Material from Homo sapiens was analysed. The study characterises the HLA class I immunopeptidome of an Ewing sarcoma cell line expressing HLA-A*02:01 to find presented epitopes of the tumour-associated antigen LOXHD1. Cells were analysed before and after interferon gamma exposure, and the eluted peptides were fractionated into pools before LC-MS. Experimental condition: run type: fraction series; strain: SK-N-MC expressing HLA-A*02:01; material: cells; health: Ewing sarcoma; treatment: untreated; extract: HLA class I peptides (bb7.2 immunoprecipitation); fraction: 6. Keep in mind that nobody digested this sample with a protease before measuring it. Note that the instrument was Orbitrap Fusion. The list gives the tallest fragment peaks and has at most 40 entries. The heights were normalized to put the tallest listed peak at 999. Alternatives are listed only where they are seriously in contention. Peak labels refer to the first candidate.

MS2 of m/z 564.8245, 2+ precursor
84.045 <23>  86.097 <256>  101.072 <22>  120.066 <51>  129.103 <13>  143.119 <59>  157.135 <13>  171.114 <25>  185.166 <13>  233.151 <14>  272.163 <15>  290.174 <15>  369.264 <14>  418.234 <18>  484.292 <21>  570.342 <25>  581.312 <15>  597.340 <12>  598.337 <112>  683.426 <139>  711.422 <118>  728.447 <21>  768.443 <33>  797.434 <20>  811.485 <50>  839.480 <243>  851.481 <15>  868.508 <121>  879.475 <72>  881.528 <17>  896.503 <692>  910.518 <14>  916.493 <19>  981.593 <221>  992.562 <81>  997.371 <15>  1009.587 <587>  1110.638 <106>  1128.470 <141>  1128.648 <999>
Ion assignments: 120.066 is y_1 +T; 233.151 is y_2 +I; 290.174 is y_3 +G; 418.234 is y_4 +Q; 916.493 is y_8; 369.264 is b_3 +VLR; 484.292 is b_4 +D; 598.337 is b_5 +N; 711.422 is b_6 +I; 839.480 is b_7 +Q; 896.503 is b_8 +G; 1009.587 is b_9 +I; 272.163 is y_3-H2O; 581.312 is b_5-NH3; 879.475 is b_8-NH3; 992.562 is b_9-NH3; 185.166 is a_2; 570.342 is a_5; 683.426 is a_6; 811.485 is a_7; 868.508 is a_8; 981.593 is a_9; 1128.648 is parent; 143.119 is int(GI-CO); 171.114 is int(GI); 84.045 is Imm-Q-NH3; 86.097 is Imm-L/I; 101.072 is Imm-Q
Top hit: VLRDNIQGIT - 0.99
Modified residues: none
Chemical formula: C48H85N15O16
Source protein: Histone H4 (H4C1, P62805)
Species: Homo sapiens
Measured neutral mass: 1127.634 Da
Stretches of unproven order: V1-L2